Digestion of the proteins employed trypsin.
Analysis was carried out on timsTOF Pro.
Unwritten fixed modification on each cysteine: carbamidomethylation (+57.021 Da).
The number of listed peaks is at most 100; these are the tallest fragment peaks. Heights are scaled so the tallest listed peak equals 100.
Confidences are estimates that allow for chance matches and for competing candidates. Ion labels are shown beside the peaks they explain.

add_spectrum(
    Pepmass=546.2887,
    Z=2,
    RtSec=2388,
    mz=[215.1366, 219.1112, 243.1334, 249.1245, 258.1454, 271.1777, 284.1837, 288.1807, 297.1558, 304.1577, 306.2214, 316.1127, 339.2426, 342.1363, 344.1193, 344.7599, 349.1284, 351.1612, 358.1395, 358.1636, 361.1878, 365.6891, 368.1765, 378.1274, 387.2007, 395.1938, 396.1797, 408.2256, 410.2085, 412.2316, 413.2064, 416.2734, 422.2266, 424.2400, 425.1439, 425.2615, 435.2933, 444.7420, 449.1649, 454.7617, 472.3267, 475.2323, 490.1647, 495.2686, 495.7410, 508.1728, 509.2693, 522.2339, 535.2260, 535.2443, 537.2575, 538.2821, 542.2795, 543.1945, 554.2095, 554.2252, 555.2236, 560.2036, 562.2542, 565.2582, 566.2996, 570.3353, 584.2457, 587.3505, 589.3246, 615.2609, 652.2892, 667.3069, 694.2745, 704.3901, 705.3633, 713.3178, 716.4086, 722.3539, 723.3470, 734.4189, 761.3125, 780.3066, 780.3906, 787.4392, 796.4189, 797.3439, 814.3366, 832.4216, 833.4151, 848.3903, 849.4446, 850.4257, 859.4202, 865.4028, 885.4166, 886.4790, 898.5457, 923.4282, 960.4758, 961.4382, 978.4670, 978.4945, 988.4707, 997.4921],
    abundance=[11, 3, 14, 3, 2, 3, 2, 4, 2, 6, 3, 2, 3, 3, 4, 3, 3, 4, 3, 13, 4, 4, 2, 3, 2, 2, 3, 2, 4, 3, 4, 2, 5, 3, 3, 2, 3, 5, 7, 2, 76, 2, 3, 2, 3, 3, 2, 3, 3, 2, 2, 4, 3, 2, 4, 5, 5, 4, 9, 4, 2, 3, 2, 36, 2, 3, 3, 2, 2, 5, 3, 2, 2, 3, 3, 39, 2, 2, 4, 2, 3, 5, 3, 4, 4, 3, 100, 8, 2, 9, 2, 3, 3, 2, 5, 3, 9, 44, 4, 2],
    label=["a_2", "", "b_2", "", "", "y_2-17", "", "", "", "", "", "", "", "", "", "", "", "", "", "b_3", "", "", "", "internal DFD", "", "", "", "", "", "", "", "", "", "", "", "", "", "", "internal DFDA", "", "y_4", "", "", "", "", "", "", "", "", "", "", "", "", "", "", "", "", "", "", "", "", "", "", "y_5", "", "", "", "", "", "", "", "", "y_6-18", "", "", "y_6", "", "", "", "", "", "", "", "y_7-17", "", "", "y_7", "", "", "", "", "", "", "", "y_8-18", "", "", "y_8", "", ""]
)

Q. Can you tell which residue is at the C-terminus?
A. The residue is arginine (R).

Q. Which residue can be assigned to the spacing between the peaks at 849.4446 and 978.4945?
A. It works out to 129.0499, which fits glutamate (E) (residue mass 129.0426).

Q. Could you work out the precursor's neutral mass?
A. (m/z − 1.00728) × 2 = 1090.563 Da.

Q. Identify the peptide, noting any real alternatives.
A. LEDFDALLR
Conf.: 99%

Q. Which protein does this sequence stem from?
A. MA superfamily peptidase (CCNA_01121, A0A0H3C5N3), residues 60 to 68.

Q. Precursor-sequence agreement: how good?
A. The calculated m/z is 546.2902, so the error is -2.8 ppm.

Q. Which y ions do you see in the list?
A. y4, y5, y6, y7 and y8.

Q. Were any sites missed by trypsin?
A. Missed sites: 0.